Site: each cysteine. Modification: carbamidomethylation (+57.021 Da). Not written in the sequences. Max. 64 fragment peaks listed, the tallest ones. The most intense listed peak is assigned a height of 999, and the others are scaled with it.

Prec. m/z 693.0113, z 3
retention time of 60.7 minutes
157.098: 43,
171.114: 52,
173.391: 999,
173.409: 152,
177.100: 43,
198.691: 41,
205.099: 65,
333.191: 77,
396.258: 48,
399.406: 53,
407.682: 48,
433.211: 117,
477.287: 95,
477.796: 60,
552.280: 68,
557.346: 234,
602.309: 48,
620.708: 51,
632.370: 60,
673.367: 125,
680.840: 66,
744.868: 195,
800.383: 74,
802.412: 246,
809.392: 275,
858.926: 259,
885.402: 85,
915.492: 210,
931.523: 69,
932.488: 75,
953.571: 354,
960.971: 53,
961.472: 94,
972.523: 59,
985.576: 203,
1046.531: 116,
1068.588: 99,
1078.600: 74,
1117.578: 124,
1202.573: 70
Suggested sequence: GVGFVEGAMGEAIGHIYVDR
Est. probability: 90%
Lower-ranked matches: -
Mods: none; Chemical formula: C92H141N25O28S; Matched intensity: 25%; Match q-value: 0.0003; Protein match: Neutral endopeptidase (pepO, A0A0D8FS07); Residues: 325-344; Organism: Ferrimicrobium acidiphilum; Precursor neutral mass: 2076.012 Da
Peak annotations: [(157.098, "b2"), (433.211, "int. GFVE"), (552.280, "y4"), (680.840, "y12^2+"), (744.868, "y14^2+"), (800.383, "y15-H2O^2+"), (809.392, "y15^2+"), (858.926, "y16^2+"), (960.971, "y18^2+"), (961.472, "y18^2+ isotope"), (972.523, "y8")]
Further peaks fit a co-eluting peptide: IGVAMLEAAIADGR/2 at m/z 693.87, with b2 171.114, y7 673.367, y8 802.412, y9 915.492, y10 1046.531, y11 1117.578

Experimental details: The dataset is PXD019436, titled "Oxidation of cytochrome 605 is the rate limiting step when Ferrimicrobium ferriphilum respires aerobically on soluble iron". The sample was prepared from Ferrimicrobium acidiphilum DSM 19497. Experimental condition: run type: fraction series; strain: DSM 19497; material: cells; fraction: basic reverse phase fraction 12. Digestion: trypsin. MS instrument: Orbitrap Fusion | fragmentation: HCD.